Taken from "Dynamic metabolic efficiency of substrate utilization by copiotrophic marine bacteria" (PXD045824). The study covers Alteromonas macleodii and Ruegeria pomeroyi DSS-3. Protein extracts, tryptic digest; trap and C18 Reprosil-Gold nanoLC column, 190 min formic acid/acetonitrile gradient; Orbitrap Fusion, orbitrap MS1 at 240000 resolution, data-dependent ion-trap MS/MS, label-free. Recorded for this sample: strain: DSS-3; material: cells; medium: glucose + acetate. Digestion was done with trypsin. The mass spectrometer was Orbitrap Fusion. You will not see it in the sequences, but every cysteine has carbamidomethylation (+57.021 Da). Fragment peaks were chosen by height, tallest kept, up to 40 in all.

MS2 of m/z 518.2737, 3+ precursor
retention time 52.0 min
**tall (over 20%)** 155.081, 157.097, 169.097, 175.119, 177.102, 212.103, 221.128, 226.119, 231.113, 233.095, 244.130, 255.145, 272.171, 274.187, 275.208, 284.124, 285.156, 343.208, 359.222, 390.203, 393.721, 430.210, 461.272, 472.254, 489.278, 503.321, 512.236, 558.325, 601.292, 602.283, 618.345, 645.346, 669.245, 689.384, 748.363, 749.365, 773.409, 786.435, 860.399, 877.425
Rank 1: MKTFSATPADIDKK, 0.90
Modifications: none
Formula: C68H113N17O22S
Error: +1.7 ppm
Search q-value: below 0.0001
Organism: Ruegeria pomeroyi
Observed mass: 1551.799 Da
Residues the ladder does not order: M1-T7, I11-D12
Peaks accounted for: y7 (786.44), b7-H2O (749.37), y2 (275.21), internal PAD (284.12), internal PADID (512.24), y7²⁺ (393.72), y5 (618.35), y6 (689.38), y4 (503.32)